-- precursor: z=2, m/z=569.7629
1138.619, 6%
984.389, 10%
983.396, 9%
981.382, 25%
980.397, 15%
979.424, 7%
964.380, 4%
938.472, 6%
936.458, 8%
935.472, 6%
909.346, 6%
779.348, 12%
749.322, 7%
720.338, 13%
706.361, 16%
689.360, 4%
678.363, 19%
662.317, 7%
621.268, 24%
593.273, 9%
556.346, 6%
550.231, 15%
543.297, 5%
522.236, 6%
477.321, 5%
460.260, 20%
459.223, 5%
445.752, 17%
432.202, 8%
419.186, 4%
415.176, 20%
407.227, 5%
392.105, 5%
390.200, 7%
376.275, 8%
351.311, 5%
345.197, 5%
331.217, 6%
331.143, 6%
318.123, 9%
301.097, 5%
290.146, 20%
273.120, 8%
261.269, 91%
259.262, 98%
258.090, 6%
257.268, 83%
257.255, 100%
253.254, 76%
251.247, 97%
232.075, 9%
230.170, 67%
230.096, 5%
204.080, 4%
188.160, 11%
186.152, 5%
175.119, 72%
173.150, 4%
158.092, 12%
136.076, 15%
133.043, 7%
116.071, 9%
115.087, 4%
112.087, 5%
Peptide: [TMT6plex]-C[Carbamidomethyl]C[Carbamidomethyl]AVEDR
Estimated confidence: almost certain
PTMs: a TMT 6/10/11-plex tag on the N-terminus, carbamidomethylation on C1 and carbamidomethylation on C2; Matched intensity: 23%; Cleavages seen: 6 of 6; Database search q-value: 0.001; Source protein: Tetraspanin (MGAL_10B078937, A0A8B6D463); Position in protein: 182-188; Measured neutral mass: 1137.511 Da; Order not shown by the fragments: none
Identified fragments:
1138.619, 6% = ?
984.389, 10% = ?
983.396, 9% = ?
981.382, 25% = ?
980.397, 15% = ?
979.424, 7% = ?
964.380, 4% = ?
938.472, 6% = ?
936.458, 8% = ?
935.472, 6% = ?
909.346, 6% = ?
779.348, 12% = ?
749.322, 7% = y6
720.338, 13% = b4
706.361, 16% = ?
689.360, 4% = ?
678.363, 19% = ?
662.317, 7% = ?
621.268, 24% = b3
593.273, 9% = a3
556.346, 6% = ?
550.231, 15% = b2
543.297, 5% = ?
522.236, 6% = a2
477.321, 5% = ?
460.260, 20% = ?
459.223, 5% = ?
445.752, 17% = ?
432.202, 8% = ?
419.186, 4% = y3
415.176, 20% = ?
407.227, 5% = ?
392.105, 5% = ?
390.200, 7% = b1
376.275, 8% = ?
351.311, 5% = ?
345.197, 5% = ?
331.217, 6% = ?
331.143, 6% = ?
318.123, 9% = ?
301.097, 5% = ?
290.146, 20% = y2
273.120, 8% = y2-17
261.269, 91% = ?
259.262, 98% = ?
258.090, 6% = ?
257.268, 83% = ?
257.255, 100% = ?
253.254, 76% = ?
251.247, 97% = ?
232.075, 9% = ?
230.170, 67% = cleaved tag
230.096, 5% = ?
204.080, 4% = ?
188.160, 11% = ?
186.152, 5% = ?
175.119, 72% = y1
173.150, 4% = ?
158.092, 12% = y1-17
136.076, 15% = ?
133.043, 7% = C(cam) immonium
116.071, 9% = ?
115.087, 4% = ?
112.087, 5% = R-17 immonium

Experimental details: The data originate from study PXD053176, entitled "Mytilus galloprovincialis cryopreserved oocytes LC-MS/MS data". Biological source: Mytilus galloprovincialis. Conditions of this sample: material: oocytes; multiplexed conditions: seawater control, DMSO 1.5 M, ethylene glycol 1.5 M, each cryoprotectant with flash freezing or monitored slow freezing; fraction: 1. The protease here was trypsin. Tandem mass spectra were obtained on LTQ Orbitrap Elite.